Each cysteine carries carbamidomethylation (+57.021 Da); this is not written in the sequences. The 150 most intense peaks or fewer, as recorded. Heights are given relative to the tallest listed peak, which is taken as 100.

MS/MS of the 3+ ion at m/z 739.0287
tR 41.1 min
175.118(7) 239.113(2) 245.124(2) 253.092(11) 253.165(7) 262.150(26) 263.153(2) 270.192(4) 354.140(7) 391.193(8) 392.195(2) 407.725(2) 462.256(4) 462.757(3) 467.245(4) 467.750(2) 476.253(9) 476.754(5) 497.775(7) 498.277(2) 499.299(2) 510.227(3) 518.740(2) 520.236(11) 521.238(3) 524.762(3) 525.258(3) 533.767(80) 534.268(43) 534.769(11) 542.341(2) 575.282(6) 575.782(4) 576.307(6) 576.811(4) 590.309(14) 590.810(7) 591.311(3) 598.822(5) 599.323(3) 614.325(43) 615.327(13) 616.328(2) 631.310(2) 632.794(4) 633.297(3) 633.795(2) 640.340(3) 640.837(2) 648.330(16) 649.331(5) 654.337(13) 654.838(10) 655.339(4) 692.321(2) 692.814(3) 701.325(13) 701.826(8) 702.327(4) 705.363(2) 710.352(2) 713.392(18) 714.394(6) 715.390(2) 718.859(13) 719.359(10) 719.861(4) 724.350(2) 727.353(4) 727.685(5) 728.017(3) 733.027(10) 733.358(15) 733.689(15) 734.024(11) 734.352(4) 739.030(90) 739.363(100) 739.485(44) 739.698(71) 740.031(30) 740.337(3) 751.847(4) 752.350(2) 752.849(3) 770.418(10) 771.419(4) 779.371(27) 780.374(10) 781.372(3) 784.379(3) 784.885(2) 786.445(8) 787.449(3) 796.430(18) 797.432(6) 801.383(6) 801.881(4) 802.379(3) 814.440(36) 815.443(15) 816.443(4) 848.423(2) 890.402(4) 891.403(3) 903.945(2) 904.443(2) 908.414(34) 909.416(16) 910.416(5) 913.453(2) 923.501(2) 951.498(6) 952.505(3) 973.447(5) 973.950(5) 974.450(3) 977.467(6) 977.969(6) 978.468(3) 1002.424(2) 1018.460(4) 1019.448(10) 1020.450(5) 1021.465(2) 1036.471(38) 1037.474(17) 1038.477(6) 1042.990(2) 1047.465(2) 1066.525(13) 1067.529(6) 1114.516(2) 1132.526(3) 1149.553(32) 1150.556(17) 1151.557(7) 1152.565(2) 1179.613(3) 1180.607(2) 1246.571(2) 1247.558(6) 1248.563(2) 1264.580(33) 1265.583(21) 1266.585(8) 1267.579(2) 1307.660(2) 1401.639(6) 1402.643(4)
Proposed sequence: LRGTADVTHDLQEMKEESR
Reliability: very strong
Mods: none
Chemical formula: C90H151N29O34S
Theoretical neutral mass: 2214.0699 Da
Mass error: -2.5 ppm
From protein: Solute carrier family 2, facilitated glucose transporter member 1 (SLC2A1, P11166)
Protein positions: 231-249
Taxon: Homo sapiens
Neutral mass: 2214.064 Da
Fragment matches: 175.118 -> y1+, 239.113 -> internal TH, 245.124 -> y2-NH3+, 253.092 -> internal HD, 253.165 -> b2-NH3+, 262.150 -> y2+, 263.153 -> y2+ isotope, 270.192 -> b2+, 354.140 -> internal THD, 391.193 -> y3+, 392.195 -> y3+ isotope, 407.725 -> b8++, 467.245 -> b9-H2O++, 467.750 -> b9-H2O++ isotope, 476.253 -> b9++, 476.754 -> b9++ isotope, 499.299 -> b5+, 510.227 -> y8-NH3++, 518.740 -> y8++, 520.236 -> y4+, 521.238 -> y4+ isotope, 524.762 -> b10-H2O++, 533.767 -> b10++, 534.268 -> b10++ isotope, 534.769 -> b10++ 2nd isotope, 575.282 -> y9++, 575.782 -> y9++ isotope, 590.309 -> b11++, 590.810 -> b11++ isotope, 591.311 -> b11++ 2nd isotope, 614.325 -> b6+, 615.327 -> b6+ isotope, 616.328 -> b6+ 2nd isotope, 632.794 -> y10++, 633.297 -> y10++ isotope, 633.795 -> y10++ 2nd isotope, 648.330 -> y5+, 649.331 -> y5+ isotope, 654.337 -> b12++, 654.838 -> b12++ isotope, 655.339 -> b12++ 2nd isotope, 692.321 -> y11-H2O++, 692.814 -> y11-NH3++, 701.325 -> y11++, 701.826 -> y11++ isotope, 702.327 -> y11++ 2nd isotope, 710.352 -> b13-NH3++, 713.392 -> b7+, 714.394 -> b7+ isotope, 718.859 -> b13++, 719.359 -> b13++ isotope, 719.861 -> b13++ 2nd isotope, 733.027 -> precursor-H2O+++, 733.358 -> precursor-NH3+++, 733.689 -> precursor-NH3+++ isotope, 734.024 -> precursor-NH3+++ 2nd isotope, 734.352 -> precursor-NH3+++ 3rd isotope, 739.030 -> precursor+++, 739.363 -> precursor+++ isotope, 739.698 -> precursor+++ 2nd isotope, 740.031 -> precursor+++ 3rd isotope, 751.847 -> y12++, 752.350 -> y12++ isotope, 752.849 -> y12++ 2nd isotope, 779.371 -> y6+, 780.374 -> y6+ isotope, 781.372 -> y6+ 2nd isotope, 784.379 -> b14++, 784.885 -> b14++ isotope, 786.445 -> a8+, 787.449 -> a8+ isotope, 796.430 -> b8-H2O+, 797.432 -> b8-H2O+ isotope, 801.383 -> y13++, 801.881 -> y13++ isotope, 802.379 -> y13++ 2nd isotope, 814.440 -> b8+, 815.443 -> b8+ isotope, 816.443 -> b8+ 2nd isotope, 848.423 -> b15++, 890.402 -> y7-H2O+, 891.403 -> y7-H2O+ isotope, 903.945 -> b16-H2O++, 904.443 -> b16-H2O++ isotope, 908.414 -> y7+, 909.416 -> y7+ isotope, 910.416 -> y7+ 2nd isotope, 923.501 -> a9+, 951.498 -> b9+, 952.505 -> b9+ isotope, 973.447 -> y17++, 973.950 -> y17++ isotope, 974.450 -> y17++ 2nd isotope, 977.467 -> b17++, 977.969 -> b17++ isotope, 978.468 -> b17++ 2nd isotope, 1018.460 -> y8-H2O+, 1019.448 -> y8-NH3+, 1020.450 -> y8-NH3+ isotope, 1036.471 -> y8+, 1037.474 -> y8+ isotope, 1038.477 -> y8+ 2nd isotope, 1042.990 -> y18-NH3++, 1066.525 -> b10+, 1067.529 -> b10+ isotope, 1132.526 -> y9-NH3+, 1149.553 -> y9+, 1150.556 -> y9+ isotope, 1151.557 -> y9+ 2nd isotope, 1152.565 -> y9+ 3rd isotope, 1179.613 -> b11+, 1180.607 -> b11+ isotope, 1246.571 -> y10-H2O+, 1247.558 -> y10-NH3+, 1248.563 -> y10-NH3+ isotope, 1264.580 -> y10+, 1265.583 -> y10+ isotope, 1266.585 -> y10+ 2nd isotope, 1267.579 -> y10+ 3rd isotope, 1307.660 -> b12+, 1401.639 -> y11+, 1402.643 -> y11+ isotope

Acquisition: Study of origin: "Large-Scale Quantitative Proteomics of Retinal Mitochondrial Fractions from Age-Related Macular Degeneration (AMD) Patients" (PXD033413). The material is from Homo sapiens. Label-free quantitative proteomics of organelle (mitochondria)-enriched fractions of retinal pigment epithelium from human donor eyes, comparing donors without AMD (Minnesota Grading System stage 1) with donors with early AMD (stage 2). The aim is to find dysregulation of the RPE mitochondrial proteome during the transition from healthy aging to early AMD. Recorded for this sample: material: retinal pigment epithelium, organelle-enriched fraction; clinical group: early AMD (Minnesota Grading System stage 2). Cleaved with trypsin. What were the spectra measured on? Orbitrap Fusion Lumos.